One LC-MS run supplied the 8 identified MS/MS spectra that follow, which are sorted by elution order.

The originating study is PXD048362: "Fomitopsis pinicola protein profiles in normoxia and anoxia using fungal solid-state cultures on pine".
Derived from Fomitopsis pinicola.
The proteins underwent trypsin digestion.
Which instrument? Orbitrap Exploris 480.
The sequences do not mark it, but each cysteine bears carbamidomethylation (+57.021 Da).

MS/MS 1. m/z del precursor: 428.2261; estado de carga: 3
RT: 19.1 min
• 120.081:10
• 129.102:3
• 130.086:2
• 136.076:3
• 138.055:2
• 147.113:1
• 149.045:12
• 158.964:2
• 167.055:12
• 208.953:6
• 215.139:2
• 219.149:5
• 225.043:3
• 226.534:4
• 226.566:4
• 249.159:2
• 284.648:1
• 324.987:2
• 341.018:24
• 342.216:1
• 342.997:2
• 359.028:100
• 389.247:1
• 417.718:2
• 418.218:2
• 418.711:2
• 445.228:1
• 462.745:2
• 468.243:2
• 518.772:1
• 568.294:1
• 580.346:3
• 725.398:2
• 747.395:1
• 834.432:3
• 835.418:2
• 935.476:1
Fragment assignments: imm(F) at 120.081, a2 at 219.149, y7 at 834.432, y7(2+) at 417.718, y8(2+) at 468.243, y9(2+) at 518.772, y3 at 389.247, y10(2+) at 568.294, y6 at 747.395, y8 at 935.476
ID: FVTTSDDKTIR
Chance of being right: 0.90
Precursor mass error: -0.0 ppm; Order not fixed by the main ion series: D6-K8, T9-R11

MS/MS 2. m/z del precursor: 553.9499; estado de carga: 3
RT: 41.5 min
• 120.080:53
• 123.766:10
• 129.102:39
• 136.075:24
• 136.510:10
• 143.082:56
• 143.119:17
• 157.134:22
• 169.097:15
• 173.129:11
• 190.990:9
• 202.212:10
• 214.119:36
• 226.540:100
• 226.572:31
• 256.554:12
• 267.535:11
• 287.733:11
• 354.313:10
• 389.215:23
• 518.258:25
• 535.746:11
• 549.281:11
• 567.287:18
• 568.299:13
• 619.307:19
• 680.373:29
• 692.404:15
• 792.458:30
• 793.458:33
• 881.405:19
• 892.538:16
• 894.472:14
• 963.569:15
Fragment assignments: imm(F) at 120.080, y1-H2O at 129.102, b7 at 680.373, y5 at 518.258, y4 at 389.215, y8 at 881.405, y6 at 619.307, b6 at 567.287, b9 at 894.472, a2 at 173.129, b6-H2O at 549.281
ID: VTAHSAIVDFTEGGQK
Chance of being right: 0.90
Precursor mass error: +0.9 ppm; Protein: TauD/TfdA-like domain-containing protein (FOMPIDRAFT_1046262, S8FT35); Protein positions: 334-349; Order not fixed by the main ion series: V1-A6, G13-K16

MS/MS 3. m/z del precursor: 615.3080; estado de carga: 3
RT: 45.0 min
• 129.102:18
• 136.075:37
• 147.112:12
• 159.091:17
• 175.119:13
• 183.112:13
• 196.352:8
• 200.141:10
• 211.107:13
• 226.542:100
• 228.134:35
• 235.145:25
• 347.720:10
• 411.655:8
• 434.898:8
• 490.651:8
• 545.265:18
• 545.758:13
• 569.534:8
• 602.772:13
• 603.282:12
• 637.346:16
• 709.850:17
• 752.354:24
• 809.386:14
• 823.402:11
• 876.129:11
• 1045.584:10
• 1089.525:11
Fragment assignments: imm(Y) at 136.075, b2 at 228.134, y6 at 752.354, y9(2+) at 545.265, imm(W) at 159.091, y5 at 637.346, y10(2+) at 602.772, y1 at 175.119, b2-NH3 at 211.107, y7 at 823.402, y9 at 1089.525, a2 at 200.141
ID: LNIWLDHEADGNKYR
Chance of being right: 0.99
Precursor mass error: +0.5 ppm; Protein: Uncharacterized protein (FOMPIDRAFT_1023270, S8EDQ6); Protein positions: 122-136; Order not fixed by the main ion series: L1-N2, I3-L5, H7-E8, G11-Y14

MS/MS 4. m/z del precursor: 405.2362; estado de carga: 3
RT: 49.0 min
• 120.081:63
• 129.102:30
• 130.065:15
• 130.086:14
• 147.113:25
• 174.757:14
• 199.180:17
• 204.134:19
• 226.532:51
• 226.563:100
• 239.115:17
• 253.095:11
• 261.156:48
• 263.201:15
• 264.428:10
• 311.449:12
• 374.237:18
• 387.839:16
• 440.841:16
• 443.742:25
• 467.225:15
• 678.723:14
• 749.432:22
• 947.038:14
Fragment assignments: imm(F) at 120.081, y3 at 261.156, y1-H2O at 129.102, y8(2+) at 443.742, y1 at 147.113, y2 at 204.134, y4 at 374.237, int(TH) at 239.115, a2 at 199.180, int(LTHD) at 467.225, y1-NH3 at 130.086, int(HD) at 253.095
ID: LLTHDIFIGGK
Chance of being right: 0.99
Precursor mass error: +0.1 ppm; Protein: Pyruvate carboxylase (FOMPIDRAFT_1023509, S8FHS0); Protein positions: 476-486; Order not fixed by the main ion series: L1-T3, H4-F7

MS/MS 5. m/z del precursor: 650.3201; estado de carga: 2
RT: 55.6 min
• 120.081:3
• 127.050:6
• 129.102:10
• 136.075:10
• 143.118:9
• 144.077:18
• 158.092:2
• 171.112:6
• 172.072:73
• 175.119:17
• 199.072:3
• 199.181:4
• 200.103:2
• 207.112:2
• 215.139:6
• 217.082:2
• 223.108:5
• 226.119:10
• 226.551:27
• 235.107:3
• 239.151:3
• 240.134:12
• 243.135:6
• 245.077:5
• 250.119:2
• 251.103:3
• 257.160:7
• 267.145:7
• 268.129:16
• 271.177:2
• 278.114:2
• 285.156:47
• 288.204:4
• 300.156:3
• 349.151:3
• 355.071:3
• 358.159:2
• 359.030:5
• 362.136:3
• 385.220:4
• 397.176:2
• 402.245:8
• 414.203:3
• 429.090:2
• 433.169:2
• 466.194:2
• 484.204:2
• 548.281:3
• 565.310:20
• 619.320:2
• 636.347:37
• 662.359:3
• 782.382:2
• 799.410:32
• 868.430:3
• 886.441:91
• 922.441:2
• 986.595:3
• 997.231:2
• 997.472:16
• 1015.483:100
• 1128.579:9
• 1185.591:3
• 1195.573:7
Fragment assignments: y8 at 1015.483, y7 at 886.441, b2 at 172.072, b3 at 285.156, y5 at 636.347, y6 at 799.410, y4 at 565.310, a2 at 144.077, y1 at 175.119, b3-NH3 at 268.129, y8-H2O at 997.472, imm(Y) at 136.075, int(GL-CO) at 143.118, y9 at 1128.579, y3 at 402.245, a3 at 257.160, b3-H2O at 267.145, int(LE) at 243.135, int(GL) at 171.112, int(LE-CO) at 215.139, int(SY-CO) at 223.108, y2 at 288.204, y3-NH3 at 385.220, int(SY) at 251.103, y10 at 1185.591, int(YA) at 235.107, y4-NH3 at 548.281, int(AYN) at 349.151, b4 at 414.203, y7-H2O at 868.430, int(GLE) at 300.156, int(ES-H2O) at 199.072, b4-NH3 at 397.176, y2-NH3 at 271.177, int(YN) at 278.114, y1-NH3 at 158.092, int(ES) at 217.082, y5-NH3 at 619.320, int(YA-CO) at 207.112, y6-NH3 at 782.382, int(YN-CO) at 250.119, b5-NH3 at 484.204
ID: NGLESYAYNLR
Chance of being right: 0.99
Precursor mass error: +0.1 ppm; Order not fixed by the main ion series: none

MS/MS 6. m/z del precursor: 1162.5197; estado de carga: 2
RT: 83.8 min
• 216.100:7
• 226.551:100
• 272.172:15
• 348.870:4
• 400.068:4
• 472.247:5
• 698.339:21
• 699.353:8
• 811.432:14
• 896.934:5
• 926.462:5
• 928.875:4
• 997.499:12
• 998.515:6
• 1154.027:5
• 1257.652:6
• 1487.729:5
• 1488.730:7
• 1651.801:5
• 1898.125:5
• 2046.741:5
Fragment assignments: y6 at 698.339, y2 at 272.172, y7 at 811.432, y9 at 997.499, b2 at 216.100, y11 at 1257.652, y4 at 472.247, y8 at 926.462
ID: QSESQNYDDFLADLPEAEPR
Chance of being right: 0.90
Precursor mass error: +0.3 ppm; Protein: Cofilin (FOMPIDRAFT_1024976, S8DWI5); Protein positions: 44-63; Order not fixed by the main ion series: Q1-S2, E3-D9, F10-L11, P15-E16, A17-E18, P19-R20

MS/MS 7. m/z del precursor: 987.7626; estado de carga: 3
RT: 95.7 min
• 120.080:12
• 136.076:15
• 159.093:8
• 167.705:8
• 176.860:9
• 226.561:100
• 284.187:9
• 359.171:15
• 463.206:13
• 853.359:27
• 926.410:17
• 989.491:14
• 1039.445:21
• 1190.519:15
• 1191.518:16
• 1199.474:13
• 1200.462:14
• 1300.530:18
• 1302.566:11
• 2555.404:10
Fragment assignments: y7 at 853.359, y8 at 1039.445, y10 at 1300.530, b8 at 926.410, b10+i at 1191.518, int(PFN) at 359.171, imm(Y) at 136.076, b10 at 1190.519, y9 at 1199.474, y3 at 463.206, imm(F) at 120.080, imm(W) at 159.093
ID: GDRYFTADYTPFNLTCWGFADCQR
Chance of being right: 0.90
Precursor mass error: +0.4 ppm; Order not fixed by the main ion series: G1-D8, Y9-T10, P11-L14, G18-D21, C22-R24

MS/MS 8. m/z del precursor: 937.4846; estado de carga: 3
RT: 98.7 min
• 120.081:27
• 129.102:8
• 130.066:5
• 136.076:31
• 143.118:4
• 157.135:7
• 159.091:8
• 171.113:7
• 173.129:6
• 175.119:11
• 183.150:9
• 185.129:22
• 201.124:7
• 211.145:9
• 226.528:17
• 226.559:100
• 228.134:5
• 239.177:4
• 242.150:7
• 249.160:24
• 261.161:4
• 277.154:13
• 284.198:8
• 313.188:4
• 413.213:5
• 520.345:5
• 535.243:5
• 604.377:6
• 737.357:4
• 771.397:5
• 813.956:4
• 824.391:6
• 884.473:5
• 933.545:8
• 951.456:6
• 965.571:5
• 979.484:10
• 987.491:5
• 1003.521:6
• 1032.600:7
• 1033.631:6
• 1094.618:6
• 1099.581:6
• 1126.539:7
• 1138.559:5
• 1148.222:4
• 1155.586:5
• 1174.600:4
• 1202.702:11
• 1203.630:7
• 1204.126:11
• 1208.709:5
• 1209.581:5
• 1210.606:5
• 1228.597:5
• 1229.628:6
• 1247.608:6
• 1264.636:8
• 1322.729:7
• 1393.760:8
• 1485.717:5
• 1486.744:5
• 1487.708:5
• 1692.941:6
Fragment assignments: imm(Y) at 136.076, imm(F) at 120.081, b2 at 185.129, y12 at 1393.760, imm(W) at 159.091, b3 at 284.198, y1-H2O at 129.102, int(AVA) at 242.150, y11 at 1322.729, a2 at 157.135, y5 at 604.377, y9 at 1094.618, y17(2+) at 1003.521, y8 at 965.571, y21(2+) at 1228.597, int(VAG) at 228.134
ID: IAVAGYDDQWANIADLETFLTSLRK
Chance of being right: 0.90
Precursor mass error: +1.2 ppm; Protein: tripeptidyl-peptidase II (FOMPIDRAFT_1118093, S8FWP5); Protein positions: 237-261; Order not fixed by the main ion series: I1-A2, G5-D8, Q9-I13, D15-L16, T18-L20, T21-K25